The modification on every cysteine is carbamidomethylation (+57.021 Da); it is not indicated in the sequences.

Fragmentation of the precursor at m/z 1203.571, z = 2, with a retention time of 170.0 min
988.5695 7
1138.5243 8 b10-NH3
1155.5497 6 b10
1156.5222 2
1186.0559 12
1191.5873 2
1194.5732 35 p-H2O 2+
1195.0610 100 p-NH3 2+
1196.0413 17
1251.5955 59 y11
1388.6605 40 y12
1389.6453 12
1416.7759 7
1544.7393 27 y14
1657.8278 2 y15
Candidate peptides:
  QQFDETIGVHPTAAEEFVTMR - about even
Neutral mass: 2405.127 Da

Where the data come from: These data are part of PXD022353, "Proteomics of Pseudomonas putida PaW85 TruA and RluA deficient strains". The sample was obtained from Pseudomonas putida KT2440. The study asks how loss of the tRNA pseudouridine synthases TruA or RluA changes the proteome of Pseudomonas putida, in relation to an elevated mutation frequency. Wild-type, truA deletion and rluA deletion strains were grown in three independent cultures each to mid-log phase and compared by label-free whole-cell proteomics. Recorded for this sample: strain: PaW85 (KT2440 isogenic); material: whole cells; genotype: rluA deletion; medium: M9 glucose + casamino acids; time: mid-log phase. Peptides were generated by digestion with trypsin. The instrument was LTQ Orbitrap XL.